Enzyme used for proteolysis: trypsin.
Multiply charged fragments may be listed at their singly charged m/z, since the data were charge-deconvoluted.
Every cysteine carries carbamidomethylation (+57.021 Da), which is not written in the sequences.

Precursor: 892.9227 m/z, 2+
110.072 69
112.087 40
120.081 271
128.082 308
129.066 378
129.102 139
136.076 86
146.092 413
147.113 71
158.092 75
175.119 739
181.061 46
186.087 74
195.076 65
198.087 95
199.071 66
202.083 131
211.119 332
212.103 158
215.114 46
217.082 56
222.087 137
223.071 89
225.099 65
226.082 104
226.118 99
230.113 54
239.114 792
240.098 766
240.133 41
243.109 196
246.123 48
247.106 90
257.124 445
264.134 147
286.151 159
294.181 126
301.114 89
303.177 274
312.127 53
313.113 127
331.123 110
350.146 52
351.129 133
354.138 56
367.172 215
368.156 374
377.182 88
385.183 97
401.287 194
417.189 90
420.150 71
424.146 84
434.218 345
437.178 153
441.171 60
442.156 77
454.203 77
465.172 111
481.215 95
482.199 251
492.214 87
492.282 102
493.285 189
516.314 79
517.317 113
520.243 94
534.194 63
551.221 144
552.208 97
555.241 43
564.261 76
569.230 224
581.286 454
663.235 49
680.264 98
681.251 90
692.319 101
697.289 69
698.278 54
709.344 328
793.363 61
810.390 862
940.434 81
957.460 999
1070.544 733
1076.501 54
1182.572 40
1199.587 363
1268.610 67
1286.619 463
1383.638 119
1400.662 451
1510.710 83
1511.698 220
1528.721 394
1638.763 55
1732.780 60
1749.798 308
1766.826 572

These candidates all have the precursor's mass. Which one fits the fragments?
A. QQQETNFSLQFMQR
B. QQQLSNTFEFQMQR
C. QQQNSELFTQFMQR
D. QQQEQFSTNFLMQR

Answer: C, QQQNSELFTQFMQR.

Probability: 99%
Annotated peaks:
175.119 y(1)
303.177 y(2)
434.218 y(3)
581.286 y(4)
709.344 y(5)
810.390 y(6)
957.460 y(7)
1070.544 y(8)
1199.587 y(9)
1286.619 y(10)
1400.662 y(11)
1528.721 y(12)
257.124 b(2)
385.183 b(3)
1076.501 b(9)
158.092 y(1)-NH3
286.151 y(2)-NH3
417.189 y(3)-NH3
564.261 y(4)-NH3
692.319 y(5)-NH3
793.363 y(6)-NH3
940.434 y(7)-NH3
1268.610 y(10)-H2O
1383.638 y(11)-NH3
1510.710 y(12)-H2O
1511.698 y(12)-NH3
1638.763 y(13)-H2O
239.114 b(2)-H2O
240.098 b(2)-NH3
367.172 b(3)-H2O
368.156 b(3)-NH3
481.215 b(4)-H2O
482.199 b(4)-NH3
569.230 b(5)-NH3
697.289 b(6)-H2O
698.278 b(6)-NH3
199.071 int. SE-H2O
202.083 int. NS
212.103 int. TQ-H2O
215.114 int. QN-CO
217.082 int. SE
230.113 int. TQ
243.109 int. QN
313.113 int. NSE-H2O
331.123 int. NSE
377.182 int. FTQ
112.087 R-NH3 immonium
120.081 F immonium